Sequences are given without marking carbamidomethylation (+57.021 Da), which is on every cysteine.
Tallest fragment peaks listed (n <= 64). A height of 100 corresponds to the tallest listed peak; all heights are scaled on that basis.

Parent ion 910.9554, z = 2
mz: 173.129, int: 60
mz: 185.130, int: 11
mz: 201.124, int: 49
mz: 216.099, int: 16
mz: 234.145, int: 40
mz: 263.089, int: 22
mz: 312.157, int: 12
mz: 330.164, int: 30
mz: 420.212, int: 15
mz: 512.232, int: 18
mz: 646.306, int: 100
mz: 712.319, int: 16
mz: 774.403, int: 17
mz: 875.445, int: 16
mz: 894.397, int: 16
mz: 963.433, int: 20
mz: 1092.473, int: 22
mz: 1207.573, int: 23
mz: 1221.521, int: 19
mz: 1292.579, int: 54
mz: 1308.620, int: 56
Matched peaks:
646.306: y6
1308.620: y12
234.145: y2
1207.573: y11
774.403: y7
875.445: b8
216.099: internal-TN
420.212: y4
185.130: b2
Likeliest peptide: LATNLTCTATKPEADSK (0.99)
Modifications: only the fixed ones | Formula: C75H129N21O29S | Calculated mass: 1819.8986 Da | Order taken from the database: L1-A2, T3-L5, C7-T8, A9-T10, P12-E13, A14-D15, S16-K17

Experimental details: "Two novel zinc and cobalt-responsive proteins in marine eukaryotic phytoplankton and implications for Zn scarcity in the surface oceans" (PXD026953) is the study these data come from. Conditions of this sample: organism: Thalassiosira pseudonana; strain: CCMP1335; material: whole cells; treatment: cobalt added (no zinc); time: log phase; medium: EDTA-buffered trace metal seawater medium. Proteolytic enzyme: trypsin. Acquisition instrument: Q Exactive.